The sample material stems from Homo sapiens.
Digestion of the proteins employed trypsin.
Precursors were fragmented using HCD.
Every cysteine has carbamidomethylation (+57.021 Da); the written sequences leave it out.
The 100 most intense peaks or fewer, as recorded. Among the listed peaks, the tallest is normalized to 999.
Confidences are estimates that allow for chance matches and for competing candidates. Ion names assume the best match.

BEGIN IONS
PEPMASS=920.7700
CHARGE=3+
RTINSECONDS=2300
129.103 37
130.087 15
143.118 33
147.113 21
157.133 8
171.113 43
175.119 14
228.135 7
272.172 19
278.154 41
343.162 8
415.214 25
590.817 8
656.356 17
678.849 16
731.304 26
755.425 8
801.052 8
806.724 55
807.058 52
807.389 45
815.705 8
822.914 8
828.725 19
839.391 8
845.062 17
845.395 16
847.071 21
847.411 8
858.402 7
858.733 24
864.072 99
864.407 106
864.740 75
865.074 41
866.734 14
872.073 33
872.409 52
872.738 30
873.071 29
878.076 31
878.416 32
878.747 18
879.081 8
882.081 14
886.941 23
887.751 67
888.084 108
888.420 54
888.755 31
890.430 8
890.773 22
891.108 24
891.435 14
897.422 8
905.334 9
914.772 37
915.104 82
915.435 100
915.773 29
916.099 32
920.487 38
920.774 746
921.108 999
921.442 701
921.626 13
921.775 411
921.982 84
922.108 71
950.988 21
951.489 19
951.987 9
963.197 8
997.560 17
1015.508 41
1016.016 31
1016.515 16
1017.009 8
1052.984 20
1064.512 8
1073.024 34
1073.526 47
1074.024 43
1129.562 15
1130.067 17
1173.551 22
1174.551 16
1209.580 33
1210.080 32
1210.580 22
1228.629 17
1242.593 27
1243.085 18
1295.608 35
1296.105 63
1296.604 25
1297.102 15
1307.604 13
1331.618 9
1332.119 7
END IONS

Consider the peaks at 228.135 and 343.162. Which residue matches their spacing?
The gap equals 115.027 and corresponds to aspartate (D), which has a residue mass of 115.027.

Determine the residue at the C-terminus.
Lysine (K).

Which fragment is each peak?
129.103 is y1-18; 130.087 is y1-17; 143.118 is a2; 147.113 is y1; 171.113 is b2; 228.135 is b3; 278.154 is y2; 343.162 is b4; 415.214 is y3; 656.356 is y5; 678.849 is y11^2; 731.304 is b7; 755.425 is y6; 822.914 is y13^2; 845.062 is y20^3; 845.395 is y20^3+i; 864.072 is y21^3; 864.407 is y21^3+i; 864.740 is y21^3+2i; 865.074 is y21^3+3i; 886.941 is y14^2; 887.751 is y22^3; 888.084 is y22^3+i; 888.420 is y22^3+2i; 888.755 is y22^3+3i; 914.772 is precursor-18^3; 915.104 is precursor-17^3; 915.435 is precursor-17^3+i; 915.773 is precursor-17^3+2i; 920.774 is precursor^3; 921.108 is precursor^3+i; 921.442 is precursor^3+2i; 921.775 is precursor^3+3i; 950.988 is y15^2; 951.489 is y15^2+i; 951.987 is y15^2+2i; 997.560 is y8; 1015.508 is y16^2; 1016.016 is y16^2+i; 1016.515 is y16^2+2i; 1017.009 is y16^2+3i; 1052.984 is b18^2; 1064.512 is y17-17^2; 1073.024 is y17^2; 1073.526 is y17^2+i; 1074.024 is y17^2+2i; 1129.562 is y18^2; 1130.067 is y18^2+i; 1173.551 is b20^2; 1209.580 is y19^2; 1210.080 is y19^2+i; 1210.580 is y19^2+2i; 1228.629 is y10; 1295.608 is y21^2; 1296.105 is y21^2+i; 1296.604 is y21^2+2i; 1297.102 is y21^2+3i; 1307.604 is b22^2

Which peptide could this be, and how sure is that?
VAGDCLDEKQCKQCANKVLQHMK
Estimated confidence: 0.99
Lower-ranked matches: none found